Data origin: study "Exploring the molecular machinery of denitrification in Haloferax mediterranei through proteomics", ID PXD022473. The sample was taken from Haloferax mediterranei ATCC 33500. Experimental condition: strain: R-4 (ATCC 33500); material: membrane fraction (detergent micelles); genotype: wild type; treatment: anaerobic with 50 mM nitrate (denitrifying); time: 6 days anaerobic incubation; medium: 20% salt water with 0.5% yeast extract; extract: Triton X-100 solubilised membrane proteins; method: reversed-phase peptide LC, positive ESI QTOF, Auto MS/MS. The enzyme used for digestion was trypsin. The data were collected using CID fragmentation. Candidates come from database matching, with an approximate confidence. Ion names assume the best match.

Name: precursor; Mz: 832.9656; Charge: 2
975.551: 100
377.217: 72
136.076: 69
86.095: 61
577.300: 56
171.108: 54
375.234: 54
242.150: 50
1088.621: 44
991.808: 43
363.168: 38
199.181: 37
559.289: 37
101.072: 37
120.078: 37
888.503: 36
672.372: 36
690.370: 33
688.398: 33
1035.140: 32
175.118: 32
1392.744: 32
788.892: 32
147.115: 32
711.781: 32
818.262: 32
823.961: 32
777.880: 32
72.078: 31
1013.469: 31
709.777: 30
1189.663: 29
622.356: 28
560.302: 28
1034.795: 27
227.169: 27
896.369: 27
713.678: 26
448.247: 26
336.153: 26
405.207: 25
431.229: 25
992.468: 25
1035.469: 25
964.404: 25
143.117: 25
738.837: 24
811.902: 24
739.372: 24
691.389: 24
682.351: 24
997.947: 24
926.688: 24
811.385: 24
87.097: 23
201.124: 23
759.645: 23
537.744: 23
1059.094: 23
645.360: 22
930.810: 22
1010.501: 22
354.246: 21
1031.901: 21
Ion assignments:
175.118 → y1
375.234 → y3
688.398 → y6
888.503 → y8
975.551 → y9
1088.621 → y10
1189.663 → y11
171.108 → b2
242.150 → b3
405.207 → b4
577.300 → b6
690.370 → b7
622.356 → y12-17^2
559.289 → b6-18
672.372 → b7-18
143.117 → a2
377.217 → a4
823.961 → p-18^2
336.153 → internal YAT
72.078 → imm V
86.095 → imm L/I
136.076 → imm Y
Candidates:
* LGAYATLSTVLAESLR: almost certain, 99%
Formula: C74H125N19O24
Error: +1.3 ppm
Matched intensity: 46%
Cleavages seen: 10 of 15
Protein match: Isoleucine--tRNA ligase (ileS, M0J5W5)
Location: 776-791
Taxon: Haloferax mediterranei